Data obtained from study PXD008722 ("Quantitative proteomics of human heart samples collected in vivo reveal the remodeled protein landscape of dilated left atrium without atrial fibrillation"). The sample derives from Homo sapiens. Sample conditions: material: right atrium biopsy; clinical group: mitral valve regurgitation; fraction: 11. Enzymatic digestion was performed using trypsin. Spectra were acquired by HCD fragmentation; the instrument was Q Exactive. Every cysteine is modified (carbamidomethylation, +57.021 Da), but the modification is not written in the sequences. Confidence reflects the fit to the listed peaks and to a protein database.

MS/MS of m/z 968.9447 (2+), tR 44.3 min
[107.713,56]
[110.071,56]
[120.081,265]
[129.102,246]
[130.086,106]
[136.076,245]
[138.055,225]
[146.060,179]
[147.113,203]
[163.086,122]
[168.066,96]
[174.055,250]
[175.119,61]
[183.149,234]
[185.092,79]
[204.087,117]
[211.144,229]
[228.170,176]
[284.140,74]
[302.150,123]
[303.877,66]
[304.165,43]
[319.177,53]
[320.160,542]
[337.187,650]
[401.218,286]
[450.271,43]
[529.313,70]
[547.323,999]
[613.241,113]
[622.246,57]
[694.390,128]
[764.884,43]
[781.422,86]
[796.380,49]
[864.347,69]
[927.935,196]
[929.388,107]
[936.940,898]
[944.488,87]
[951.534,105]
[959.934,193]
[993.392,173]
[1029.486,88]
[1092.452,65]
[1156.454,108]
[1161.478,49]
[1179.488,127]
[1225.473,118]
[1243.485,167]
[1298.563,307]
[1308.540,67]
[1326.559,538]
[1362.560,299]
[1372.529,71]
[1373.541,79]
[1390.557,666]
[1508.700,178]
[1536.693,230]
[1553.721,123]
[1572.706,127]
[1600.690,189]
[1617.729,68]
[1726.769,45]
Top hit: ETDRGM(+15.99)SAEYSFPIW(+3.99)K
Confidence: highly likely
Mods: oxidation on M6 and oxidation to kynurenine on W15
Molecular formula: C85H125N21O29S
Theoretical neutral mass: 1935.8673 Da
Error: +3.9 ppm
Explained intensity: 74%
Bonds covered: 9 of 15
Source protein: Sorting and assembly machinery component 50 homolog (SAMM50, Q9Y512)
Residues: 206-221
Species: Homo sapiens
Neutral mass: 1935.875 Da
Stretches of unproven order: E1-D3, R4-A8
Peaks accounted for: 120.081 imm(F), 129.102 y1-18, 130.086 y1-17, 136.076 imm(Y), 147.113 y1, 183.149 internal PI-28, 211.144 internal PI, 304.165 internal IW(+3.99), 319.177 y2-18, 320.160 y2-17, 337.187 y2, 401.218 internal PIW(+3.99), 450.271 y3, 529.313 y4-18, 547.323 y4, 613.241 b11-18(2+), 622.246 b11(2+), 694.390 y5, 781.422 y6, 796.380 y13(2+), 864.347 b8, 929.388 b9-64, 936.940 prec-64(2+), 944.488 y7, 959.934 prec-18(2+), 993.392 b9, 1092.452 b10-64, 1156.454 b10, 1179.488 b11-64, 1225.473 b11-18, 1243.485 b11, 1326.559 b12-64, 1362.560 a12, 1390.557 b12, 1536.693 b14-64, 1572.706 a14, 1600.690 b14, 1726.769 b15-64